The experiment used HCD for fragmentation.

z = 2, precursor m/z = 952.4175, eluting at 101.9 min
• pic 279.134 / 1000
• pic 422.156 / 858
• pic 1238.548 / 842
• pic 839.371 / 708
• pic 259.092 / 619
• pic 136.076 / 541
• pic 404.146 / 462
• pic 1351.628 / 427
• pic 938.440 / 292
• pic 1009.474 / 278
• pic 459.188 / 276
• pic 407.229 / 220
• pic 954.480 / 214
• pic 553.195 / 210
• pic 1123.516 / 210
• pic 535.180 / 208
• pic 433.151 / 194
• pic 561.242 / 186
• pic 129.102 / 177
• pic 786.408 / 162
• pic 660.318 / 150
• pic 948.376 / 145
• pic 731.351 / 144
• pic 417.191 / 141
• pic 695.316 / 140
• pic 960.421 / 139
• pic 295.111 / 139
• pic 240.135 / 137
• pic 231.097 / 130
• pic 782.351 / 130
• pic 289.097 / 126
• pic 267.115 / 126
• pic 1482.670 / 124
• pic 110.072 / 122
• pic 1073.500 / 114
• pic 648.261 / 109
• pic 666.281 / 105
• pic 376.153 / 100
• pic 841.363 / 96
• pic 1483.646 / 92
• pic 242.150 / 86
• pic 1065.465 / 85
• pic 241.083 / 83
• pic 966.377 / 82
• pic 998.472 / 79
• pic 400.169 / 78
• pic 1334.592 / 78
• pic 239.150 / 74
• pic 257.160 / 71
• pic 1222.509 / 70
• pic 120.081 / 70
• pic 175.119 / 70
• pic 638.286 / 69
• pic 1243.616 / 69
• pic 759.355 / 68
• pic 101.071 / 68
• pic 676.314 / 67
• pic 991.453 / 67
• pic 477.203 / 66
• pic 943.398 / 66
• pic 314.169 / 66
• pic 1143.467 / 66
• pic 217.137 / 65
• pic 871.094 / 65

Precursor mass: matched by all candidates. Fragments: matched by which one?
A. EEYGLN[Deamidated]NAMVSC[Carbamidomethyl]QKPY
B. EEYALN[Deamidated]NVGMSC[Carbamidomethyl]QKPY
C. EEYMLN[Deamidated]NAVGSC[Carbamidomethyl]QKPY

Answer: C

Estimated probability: 0.95
Annotated peaks: 279.13 is y2, 407.23 is y3, 695.32 is y5, 782.35 is y6, 839.37 is y7, 938.44 is y8, 1009.47 is y9, 1123.52 is y10, 1238.55 is y11, 1351.63 is y12, 676.31 is y12^2+, 1482.67 is y13, 259.09 is b2, 422.16 is b3, 553.20 is b4, 666.28 is b5, 966.38 is b8, 1065.47 is b9, 1334.59 is y12-NH3, 241.08 is b2-H2O, 404.15 is b3-H2O, 535.18 is b4-H2O, 948.38 is b8-H2O, 231.10 is a2, 638.29 is a5, 943.40 is precursor-H2O^2+, 257.16 is internal QK, 267.12 is internal YM-CO, 289.10 is internal C[Carbamidomethyl]Q, 295.11 is internal YM, 417.19 is internal C[Carbamidomethyl]QK, 433.15 is internal GSC[Carbamidomethyl]Q, 101.07 is imm Q, 136.08 is imm Y